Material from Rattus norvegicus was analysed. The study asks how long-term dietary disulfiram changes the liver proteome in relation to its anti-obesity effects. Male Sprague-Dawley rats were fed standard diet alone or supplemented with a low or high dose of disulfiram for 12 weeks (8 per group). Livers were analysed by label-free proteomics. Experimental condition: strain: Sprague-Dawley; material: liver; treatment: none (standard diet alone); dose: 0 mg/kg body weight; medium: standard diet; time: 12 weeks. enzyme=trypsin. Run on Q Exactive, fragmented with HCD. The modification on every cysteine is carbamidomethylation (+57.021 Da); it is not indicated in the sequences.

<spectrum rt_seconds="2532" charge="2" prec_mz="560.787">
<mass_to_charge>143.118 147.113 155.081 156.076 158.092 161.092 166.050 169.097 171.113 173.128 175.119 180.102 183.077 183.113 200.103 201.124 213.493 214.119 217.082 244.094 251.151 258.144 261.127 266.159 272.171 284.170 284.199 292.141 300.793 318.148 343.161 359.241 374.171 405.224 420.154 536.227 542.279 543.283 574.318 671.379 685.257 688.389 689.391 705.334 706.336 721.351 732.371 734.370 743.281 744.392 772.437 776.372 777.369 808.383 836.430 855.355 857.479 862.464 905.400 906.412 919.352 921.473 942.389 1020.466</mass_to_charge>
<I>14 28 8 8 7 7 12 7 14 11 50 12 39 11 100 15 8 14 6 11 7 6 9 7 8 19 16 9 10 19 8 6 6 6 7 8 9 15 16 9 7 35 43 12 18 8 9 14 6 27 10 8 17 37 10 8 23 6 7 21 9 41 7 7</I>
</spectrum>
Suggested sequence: AQISM(+15.99)GQLEK 0.99
Modifications: oxidation on M5 | Elemental formula: C46H81N13O17S | Backbone bonds with an ion: 5 of 9 | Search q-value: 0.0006 | Stretches of unproven order: A1-Q2, G6-E9
Annotated peaks:
147.113 → y1
574.318 → y5
721.351 → y6
808.383 → y7
921.473 → y8
200.103 → b2
258.144 → y2-H2O
744.392 → y7-CH4SO
183.077 → b2-NH3
420.154 → internal-SM(+15.99)GQ
Another precursor seems to contribute: VNEAACDIAR/2 at m/z 559.77, with y1 175.119, b2 214.119, b3 343.161, y3 359.241, y6 705.334, y7 776.372